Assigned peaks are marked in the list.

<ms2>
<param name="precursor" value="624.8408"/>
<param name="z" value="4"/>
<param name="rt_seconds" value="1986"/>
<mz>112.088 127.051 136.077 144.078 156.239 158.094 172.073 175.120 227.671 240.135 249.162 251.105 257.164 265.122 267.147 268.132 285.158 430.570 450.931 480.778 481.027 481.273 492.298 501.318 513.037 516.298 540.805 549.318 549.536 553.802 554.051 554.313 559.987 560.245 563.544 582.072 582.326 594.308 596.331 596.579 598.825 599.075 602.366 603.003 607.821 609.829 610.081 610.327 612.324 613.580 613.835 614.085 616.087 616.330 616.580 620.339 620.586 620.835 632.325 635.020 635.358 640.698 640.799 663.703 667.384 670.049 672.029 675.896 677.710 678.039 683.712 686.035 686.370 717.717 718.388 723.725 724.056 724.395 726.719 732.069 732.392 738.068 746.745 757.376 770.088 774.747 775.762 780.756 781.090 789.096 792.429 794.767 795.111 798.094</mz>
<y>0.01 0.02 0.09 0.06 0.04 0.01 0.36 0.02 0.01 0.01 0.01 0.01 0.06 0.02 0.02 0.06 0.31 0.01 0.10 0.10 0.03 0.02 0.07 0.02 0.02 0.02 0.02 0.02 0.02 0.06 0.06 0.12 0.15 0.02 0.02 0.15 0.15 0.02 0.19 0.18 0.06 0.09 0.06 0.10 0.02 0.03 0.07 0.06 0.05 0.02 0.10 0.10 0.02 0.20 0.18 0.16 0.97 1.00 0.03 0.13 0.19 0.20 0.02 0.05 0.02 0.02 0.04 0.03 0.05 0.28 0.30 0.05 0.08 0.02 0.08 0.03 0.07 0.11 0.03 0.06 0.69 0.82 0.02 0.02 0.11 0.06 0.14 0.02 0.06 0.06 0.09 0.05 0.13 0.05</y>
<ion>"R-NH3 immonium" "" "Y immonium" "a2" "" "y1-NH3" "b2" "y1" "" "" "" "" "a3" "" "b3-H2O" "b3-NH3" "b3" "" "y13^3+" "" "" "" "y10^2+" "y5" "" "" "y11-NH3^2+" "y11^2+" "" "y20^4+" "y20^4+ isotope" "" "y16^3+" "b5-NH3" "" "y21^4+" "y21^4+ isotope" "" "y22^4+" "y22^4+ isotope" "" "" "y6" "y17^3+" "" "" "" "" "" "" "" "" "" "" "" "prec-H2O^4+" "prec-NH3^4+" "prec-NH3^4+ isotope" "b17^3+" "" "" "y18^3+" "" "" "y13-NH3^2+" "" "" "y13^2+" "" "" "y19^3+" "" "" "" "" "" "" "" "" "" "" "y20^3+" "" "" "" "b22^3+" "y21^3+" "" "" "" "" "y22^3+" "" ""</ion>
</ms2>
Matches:
#1 NGLYEIENGRPRNPAGRTGLVGR | confident, 99%
Mods: none
Elemental formula: C105H174N38O33
Precursor mass error: +9.4 ppm
Matched intensity: 60%
Backbone bonds with an ion: 13 of 22
From protein: ADP-ribose pyrophosphatase, mitochondrial (NUDT9, Q9BW91)
Position in protein: 137-159
Species: Homo sapiens
Observed mass: 2495.334 Da
Order not shown by the fragments: N8-R10, P11-R12, P14-R17, G19-G22

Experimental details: The analysed material came from Homo sapiens. Enzymatic digestion was performed using trypsin. Dissociation method: HCD.